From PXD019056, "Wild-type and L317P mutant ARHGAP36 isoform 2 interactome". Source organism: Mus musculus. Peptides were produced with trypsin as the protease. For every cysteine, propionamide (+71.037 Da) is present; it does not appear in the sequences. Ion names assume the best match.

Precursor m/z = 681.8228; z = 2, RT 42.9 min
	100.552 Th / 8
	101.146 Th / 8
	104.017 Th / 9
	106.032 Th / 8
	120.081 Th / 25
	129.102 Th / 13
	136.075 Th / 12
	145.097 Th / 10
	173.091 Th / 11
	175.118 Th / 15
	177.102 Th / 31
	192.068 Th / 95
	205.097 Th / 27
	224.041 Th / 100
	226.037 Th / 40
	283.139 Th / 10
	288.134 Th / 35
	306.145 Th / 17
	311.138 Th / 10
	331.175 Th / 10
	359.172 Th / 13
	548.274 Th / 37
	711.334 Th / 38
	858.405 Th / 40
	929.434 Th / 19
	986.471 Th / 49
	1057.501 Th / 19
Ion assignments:
- 120.081: imm. F
- 136.075: imm. Y
- 145.097: int. TA-CO
- 173.091: int. TA
- 175.118: y1
- 177.102: a2
- 205.097: b2
- 288.134: b3-H2O
- 306.145: b3
- 311.138: int. FY
- 359.172: b4-H2O
- 548.274: y6
- 711.334: y7
- 858.405: y8
- 929.434: y9
- 986.471: y10
- 1057.501: y11
Rank 1: GFTAGAFYGTAGSR
Certainty: secure, 99%
PTMs: none | Theoretical neutral mass: 1361.6364 Da | Precursor mass error: -3.9 ppm | Bond coverage: 8 of 13 | From protein: Tetraspanin 9 (Tspan9, D3YXN7) | Location: 37-50 | Taxon: Mus musculus | Residues the ladder does not order: G1-F2, G9-S13